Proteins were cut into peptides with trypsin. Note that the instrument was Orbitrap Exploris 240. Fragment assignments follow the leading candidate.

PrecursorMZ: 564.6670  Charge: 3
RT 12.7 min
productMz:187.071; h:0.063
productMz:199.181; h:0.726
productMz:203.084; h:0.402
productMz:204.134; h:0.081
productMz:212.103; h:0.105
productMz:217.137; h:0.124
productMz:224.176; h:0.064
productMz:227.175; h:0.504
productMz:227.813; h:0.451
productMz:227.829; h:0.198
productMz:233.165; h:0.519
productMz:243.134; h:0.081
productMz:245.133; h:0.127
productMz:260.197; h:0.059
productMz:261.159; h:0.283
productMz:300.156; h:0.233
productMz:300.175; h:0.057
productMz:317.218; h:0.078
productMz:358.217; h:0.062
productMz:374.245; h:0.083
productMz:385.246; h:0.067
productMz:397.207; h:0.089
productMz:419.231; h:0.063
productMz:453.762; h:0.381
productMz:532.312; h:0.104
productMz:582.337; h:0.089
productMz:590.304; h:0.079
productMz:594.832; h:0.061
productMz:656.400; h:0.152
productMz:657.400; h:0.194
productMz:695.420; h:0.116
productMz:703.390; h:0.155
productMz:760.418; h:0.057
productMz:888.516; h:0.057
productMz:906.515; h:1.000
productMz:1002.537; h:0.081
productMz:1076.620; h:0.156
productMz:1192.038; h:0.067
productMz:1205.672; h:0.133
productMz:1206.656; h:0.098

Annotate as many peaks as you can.
187.071: EG internal; 199.181: a2; 204.134: y2; 212.103: PN internal; 227.175: b2; 233.165: LF-CO internal; 243.134: LE internal; 261.159: LF internal; 300.156: LEG internal; 317.218: y3; 374.245: b3; 397.207: EGLP internal; 453.762: y8^2+; 582.337: y5; 590.304: PNLQH internal; 695.420: y6; 703.390: PNLQHL internal; 906.515: y8; 1076.620: y10; 1205.672: y11

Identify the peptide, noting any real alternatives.
ILFLEGLPNLQHLGK
Certainty: near certain

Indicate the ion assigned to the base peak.
Peak m/z 906.515 -> y8: the last 8 residues (PNLQHLGK), charge 1+.

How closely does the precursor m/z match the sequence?
The theoretical m/z is 564.6663, which gives an error of +1.3 ppm.